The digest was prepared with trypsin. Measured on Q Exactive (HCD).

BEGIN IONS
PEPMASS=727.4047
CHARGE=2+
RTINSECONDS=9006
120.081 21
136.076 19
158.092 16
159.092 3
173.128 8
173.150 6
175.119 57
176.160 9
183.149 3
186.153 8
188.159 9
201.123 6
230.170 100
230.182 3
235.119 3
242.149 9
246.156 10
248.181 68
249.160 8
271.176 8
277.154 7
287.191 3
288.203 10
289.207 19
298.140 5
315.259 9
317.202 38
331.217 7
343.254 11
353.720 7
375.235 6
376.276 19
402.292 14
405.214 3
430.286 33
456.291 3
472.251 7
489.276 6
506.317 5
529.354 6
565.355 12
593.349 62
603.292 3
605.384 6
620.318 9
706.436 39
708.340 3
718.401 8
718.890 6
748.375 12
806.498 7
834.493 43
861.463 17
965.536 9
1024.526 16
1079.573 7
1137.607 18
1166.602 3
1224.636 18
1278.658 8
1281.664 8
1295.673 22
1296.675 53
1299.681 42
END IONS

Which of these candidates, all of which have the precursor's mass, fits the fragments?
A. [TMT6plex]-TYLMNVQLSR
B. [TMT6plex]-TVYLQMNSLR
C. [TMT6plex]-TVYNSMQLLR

B
The b and y ion matches total 4 for A, 16 for B and 9 for C.

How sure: very high, 99%
Peak identities: 136.08 imm(Y) | 158.09 y1-NH3+ | 173.13 SL-CO internal | 175.12 y1+ | 201.12 SL internal | 230.17 cleaved tag | 242.15 LQ internal | 249.16 YL-CO internal | 271.18 y2-NH3+ | 277.15 YL internal | 288.20 y2+ | 331.22 b1+ | 375.24 y3+ | 402.29 a2+ | 405.21 YLQ internal | 430.29 b2+ | 472.25 y4-NH3+ | 489.28 y4+ | 565.36 a3+ | 593.35 b3+ | 603.29 y5-NH3+ | 620.32 y5+ | 706.44 b4+ | 718.40 parent-H2O++ | 718.89 parent-NH3++ | 748.38 y6+ | 806.50 a5+ | 834.49 b5+ | 861.46 y7+ | 965.54 b6+ | 1024.53 y8+ | 1079.57 b7+ | 1166.60 b8+